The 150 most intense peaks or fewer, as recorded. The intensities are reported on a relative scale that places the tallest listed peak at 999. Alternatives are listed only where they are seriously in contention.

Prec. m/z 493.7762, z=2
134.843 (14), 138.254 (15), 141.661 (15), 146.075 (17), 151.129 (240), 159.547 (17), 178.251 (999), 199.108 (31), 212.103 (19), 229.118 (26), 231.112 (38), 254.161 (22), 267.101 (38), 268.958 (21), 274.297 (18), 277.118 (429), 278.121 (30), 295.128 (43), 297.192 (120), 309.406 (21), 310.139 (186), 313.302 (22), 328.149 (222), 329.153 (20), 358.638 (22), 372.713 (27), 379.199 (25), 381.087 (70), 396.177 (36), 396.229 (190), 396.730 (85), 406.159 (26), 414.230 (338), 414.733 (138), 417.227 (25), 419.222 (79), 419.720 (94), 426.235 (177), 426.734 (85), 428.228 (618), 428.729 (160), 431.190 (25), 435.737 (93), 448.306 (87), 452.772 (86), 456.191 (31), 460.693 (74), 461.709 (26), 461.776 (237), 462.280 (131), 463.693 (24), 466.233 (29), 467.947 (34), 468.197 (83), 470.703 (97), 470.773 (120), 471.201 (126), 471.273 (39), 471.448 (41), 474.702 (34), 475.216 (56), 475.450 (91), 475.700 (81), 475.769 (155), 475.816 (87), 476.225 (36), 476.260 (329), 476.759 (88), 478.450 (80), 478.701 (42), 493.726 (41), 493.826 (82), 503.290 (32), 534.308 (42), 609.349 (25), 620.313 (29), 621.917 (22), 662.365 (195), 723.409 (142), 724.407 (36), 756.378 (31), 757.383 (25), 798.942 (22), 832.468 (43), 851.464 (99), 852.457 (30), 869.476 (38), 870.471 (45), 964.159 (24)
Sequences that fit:
1. GPGLQRM(+15.99)VL: 0.99
Modified residues: oxidation on M7 | Error: -0.0 ppm | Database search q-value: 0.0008 | Protein: Dynamin-like GTPase OPA1, mitochondrial (OPA1, O60313) | Stretches of unproven order: G1-P2
Ions assigned: [(534.308, "y4+"), (662.365, "y5+"), (832.468, "y7+"), (212.103, "b3+"), (609.349, "b6+"), (756.378, "b7+"), (428.228, "b8++"), (419.222, "b8-H2O++"), (419.720, "b8-NH3++"), (461.776, "parent-CH4SO++"), (428.729, "b8++ 13C"), (462.280, "parent-CH4SO++ 13C"), (757.383, "b7+ 13C")]

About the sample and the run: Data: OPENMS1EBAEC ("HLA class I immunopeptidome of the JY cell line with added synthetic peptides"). This one is from Homo sapiens. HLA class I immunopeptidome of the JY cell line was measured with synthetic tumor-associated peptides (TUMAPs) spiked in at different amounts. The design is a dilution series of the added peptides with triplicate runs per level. Conditions of this sample: strain: JY cell line. The peptides were not produced by a protease digestion step. Fragmented using CID.